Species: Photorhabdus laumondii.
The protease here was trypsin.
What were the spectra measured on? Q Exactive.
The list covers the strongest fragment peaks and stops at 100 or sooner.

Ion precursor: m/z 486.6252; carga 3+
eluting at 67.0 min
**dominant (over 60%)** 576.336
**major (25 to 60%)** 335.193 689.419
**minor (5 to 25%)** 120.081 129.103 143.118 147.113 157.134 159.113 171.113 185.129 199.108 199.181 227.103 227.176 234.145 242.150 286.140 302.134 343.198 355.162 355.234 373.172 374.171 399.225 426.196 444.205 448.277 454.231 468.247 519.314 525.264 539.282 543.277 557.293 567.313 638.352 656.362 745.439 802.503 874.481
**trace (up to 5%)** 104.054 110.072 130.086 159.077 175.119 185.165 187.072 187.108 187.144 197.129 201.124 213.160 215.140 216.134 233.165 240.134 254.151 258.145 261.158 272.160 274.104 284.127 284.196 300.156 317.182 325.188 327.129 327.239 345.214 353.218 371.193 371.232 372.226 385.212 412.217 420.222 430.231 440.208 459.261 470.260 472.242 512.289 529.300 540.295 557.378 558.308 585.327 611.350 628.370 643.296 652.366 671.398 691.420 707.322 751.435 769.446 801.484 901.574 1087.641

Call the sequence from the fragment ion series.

The precursor at m/z 486.6252, charge 3+, has a neutral mass of 1456.854 Da.

In the y series, reading runs from the C-terminus and begins at water plus a proton (19.018):
y1 147.113: +128.095 = K
y2 234.145: +87.032 = S
y3 335.193: +101.048 = T
y4 448.277: +113.084 = L/I
y5 519.314: +71.037 = A
y6 576.336: +57.022 = G
y7 689.419: +113.083 = L/I
y8 802.503: +113.084 = L/I
y9 901.574: +99.071 = V
y? 1087.641: +186.067 = possibly W, or A + D, or E + G
Beyond the last y ion, up to the whole peptide (MH+): 370.22 = a gap of unknown composition

The b ions, taken from the N-terminus, build up from a proton (1.007):
b2 185.129: +184.122 = possibly A + L/I
b3 272.160: +87.031 = S
b4 371.232: +99.072 = V
b? 557.293: +186.061 = possibly W, or A + D, or E + G
b? 656.362: +99.069 = V
b? 769.446: +113.084 = L/I

Putting the steps together: (184.122 Da)SV(186.061 Da)VLLGALTSK. This is not a full sequence. Read L as L or I.

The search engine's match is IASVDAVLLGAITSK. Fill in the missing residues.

184.122 = IA (calculated 184.121)
186.061 = DA (calculated 186.064)
Total: 1456.850 Da calculated, 1456.854 Da from the precursor.

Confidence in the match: confident, 99%
Assigned peaks:
* 129.10 = y1-18
* 130.09 = y1-17
* 143.12 = AV-28 internal
* 147.11 = y1
* 157.13 = a2
* 159.08 = AS internal
* 159.11 = SV-28 internal
* 171.11 = AV internal
* 185.13 = b2
* 185.17 = VL-28 internal
* 187.07 = DA internal
* 187.11 = SV internal
* 187.14 = IT-28 internal
* 197.13 = IT-18 internal
* 199.18 = LL-28 internal
* 213.16 = VL internal
* 215.14 = IT internal
* 216.13 = y2-18
* 227.18 = LL internal
* 234.15 = y2
* 240.13 = ASV-18 internal
* 242.15 = LGA internal
* 254.15 = b3-18
* 258.15 = ASV internal
* 272.16 = b3
* 284.13 = SVD-18 internal
* 284.20 = AVL internal
* 286.14 = VDA internal
* 302.13 = SVD internal
* 317.18 = y3-18
* 335.19 = y3
* 343.20 = GAIT internal
* 345.21 = y7^2
* 353.22 = b4-18
* 355.23 = LLGA internal
* 371.23 = b4
* 373.17 = ASVD internal
* 385.21 = VDAV internal
* 399.23 = DAVL internal
* 448.28 = y4
* 468.25 = b5-18
* 519.31 = y5
* 529.30 = a6
* 539.28 = b6-18
* 557.29 = b6
* 576.34 = y6
* 628.37 = y13-18^2
* 638.35 = b7-18
* 656.36 = b7
* 689.42 = y7
* 751.44 = b8-18
* 769.45 = b8
* 802.50 = y8
* 901.57 = y9
* 1087.64 = y11